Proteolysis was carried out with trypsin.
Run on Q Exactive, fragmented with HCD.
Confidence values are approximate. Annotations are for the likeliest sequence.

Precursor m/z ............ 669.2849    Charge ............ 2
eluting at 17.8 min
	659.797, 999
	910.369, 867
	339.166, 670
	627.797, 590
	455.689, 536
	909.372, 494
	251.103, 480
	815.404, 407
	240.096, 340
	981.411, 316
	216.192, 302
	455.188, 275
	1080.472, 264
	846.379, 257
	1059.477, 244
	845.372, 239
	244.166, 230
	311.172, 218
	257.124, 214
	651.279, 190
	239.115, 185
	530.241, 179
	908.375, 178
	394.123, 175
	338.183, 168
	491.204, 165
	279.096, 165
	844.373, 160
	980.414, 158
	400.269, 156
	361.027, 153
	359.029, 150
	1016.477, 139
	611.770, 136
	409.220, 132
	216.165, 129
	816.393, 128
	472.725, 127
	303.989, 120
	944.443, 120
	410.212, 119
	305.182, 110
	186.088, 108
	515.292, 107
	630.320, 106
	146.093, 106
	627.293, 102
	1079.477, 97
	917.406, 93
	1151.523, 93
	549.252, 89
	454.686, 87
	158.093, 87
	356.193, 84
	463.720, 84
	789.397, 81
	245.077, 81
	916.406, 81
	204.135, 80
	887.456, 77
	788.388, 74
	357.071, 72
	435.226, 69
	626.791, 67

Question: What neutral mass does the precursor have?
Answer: It comes to 1336.555 Da, via (m/z − 1.00728) × 2.

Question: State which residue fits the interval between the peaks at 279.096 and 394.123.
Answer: Gap 115.027: aspartate (D), residue mass 115.027.

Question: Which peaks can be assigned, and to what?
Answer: y2 +PK = 244.166, y3 +R = 400.269, y4 +D = 515.292, y5 +D = 630.320, y7 +GQ = 815.404, y8 +E = 944.443, y8²⁺ = 472.725, y9 +D = 1059.477, y9²⁺ = 530.241, y10²⁺ +Y = 611.770, b2 +DY = 279.096, b3 +D = 394.123, y8-H2O²⁺ = 463.720, a2 = 251.103

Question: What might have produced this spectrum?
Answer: DYDEGQDDRPK
Probability correct: 0.99

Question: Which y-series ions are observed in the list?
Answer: y2, y3, y4, y5, y7, y8, y9 and y10.